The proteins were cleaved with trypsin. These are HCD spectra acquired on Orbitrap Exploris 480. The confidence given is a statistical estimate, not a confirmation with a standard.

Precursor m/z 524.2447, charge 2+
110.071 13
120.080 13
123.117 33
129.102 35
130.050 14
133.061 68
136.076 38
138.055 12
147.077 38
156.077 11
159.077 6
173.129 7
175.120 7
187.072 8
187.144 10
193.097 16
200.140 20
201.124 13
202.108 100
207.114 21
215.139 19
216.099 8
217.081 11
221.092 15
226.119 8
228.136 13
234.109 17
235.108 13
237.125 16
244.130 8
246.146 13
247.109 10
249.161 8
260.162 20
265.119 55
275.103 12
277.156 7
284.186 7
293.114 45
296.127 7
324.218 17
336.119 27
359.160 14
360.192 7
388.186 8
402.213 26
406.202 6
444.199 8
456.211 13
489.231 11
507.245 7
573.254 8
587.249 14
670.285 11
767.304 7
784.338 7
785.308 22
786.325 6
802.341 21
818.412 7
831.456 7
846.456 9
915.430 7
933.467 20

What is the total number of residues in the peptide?
9 residues.

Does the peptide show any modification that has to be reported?
The answer is no.

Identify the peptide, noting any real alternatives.
1. KDDPMTNLN | 99%

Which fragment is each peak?
133.061 = y1; 226.119 = b2-H2O; 228.136 = y2-H2O; 244.130 = b2; 246.146 = y2; 359.160 = b3; 360.192 = y3; 456.211 = b4; 587.249 = b5; 670.285 = b6-H2O; 784.338 = b7-H2O; 785.308 = b7-NH3; 802.341 = b7; 915.430 = b8

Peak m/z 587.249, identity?
That peak, m/z 587.249, is b5: the first 5 residues (KDDPM), charge 1+.